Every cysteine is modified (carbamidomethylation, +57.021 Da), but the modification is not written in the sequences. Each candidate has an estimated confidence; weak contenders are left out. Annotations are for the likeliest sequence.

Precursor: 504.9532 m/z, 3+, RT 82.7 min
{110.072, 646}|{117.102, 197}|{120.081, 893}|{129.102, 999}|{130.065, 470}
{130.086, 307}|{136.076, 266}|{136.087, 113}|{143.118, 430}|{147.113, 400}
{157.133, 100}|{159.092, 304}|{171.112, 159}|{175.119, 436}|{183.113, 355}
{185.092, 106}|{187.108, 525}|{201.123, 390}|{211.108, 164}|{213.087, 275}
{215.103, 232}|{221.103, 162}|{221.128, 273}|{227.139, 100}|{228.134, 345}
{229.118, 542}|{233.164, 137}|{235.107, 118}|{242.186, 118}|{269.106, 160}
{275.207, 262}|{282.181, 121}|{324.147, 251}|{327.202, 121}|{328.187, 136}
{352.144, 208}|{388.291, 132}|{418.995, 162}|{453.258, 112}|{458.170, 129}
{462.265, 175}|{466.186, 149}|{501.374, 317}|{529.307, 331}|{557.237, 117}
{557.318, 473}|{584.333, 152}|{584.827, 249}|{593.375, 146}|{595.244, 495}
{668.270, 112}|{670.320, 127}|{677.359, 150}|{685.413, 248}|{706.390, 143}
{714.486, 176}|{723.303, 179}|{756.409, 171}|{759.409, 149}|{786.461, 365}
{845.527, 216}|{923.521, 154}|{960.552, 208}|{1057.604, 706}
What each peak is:
147.113	y1 +K
275.207	y2 +K
388.291	y3 +L
501.374	y4 +L
714.486	y6 +NV
845.527	y7 +M
960.552	y8 +D
1057.604	y9 +P
529.307	y9^2+
229.118	b2 +LD
328.187	b3 +V
129.102	y1-18
130.086	y1-17
584.333	y10-18^2+
584.827	y10-17^2+
211.108	b2-18
201.123	a2
327.202	int. NVL
458.170	int. PDMN
557.237	int. PDMNV
670.320	int. PDMNVL
Rank 1: LDVQPDMNVLLKK (confidence 99%)
Mods: none | Theoretical neutral mass: 1511.8382 Da | Matched intensity: 36% | Cleavages seen: 10 of 12 | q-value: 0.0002 | Taxon: Dicentrarchus labrax | Neutral mass: 1511.838 Da | Order not fixed by the main ion series: L1-D2, N8-V9

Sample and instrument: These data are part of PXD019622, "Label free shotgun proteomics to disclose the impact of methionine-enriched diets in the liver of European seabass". Organism of origin: Dicentrarchus labrax. Sample details: material: liver; time: 85 days of feeding. Digestion of the proteins employed trypsin. Tandem mass spectra were obtained on Q Exactive.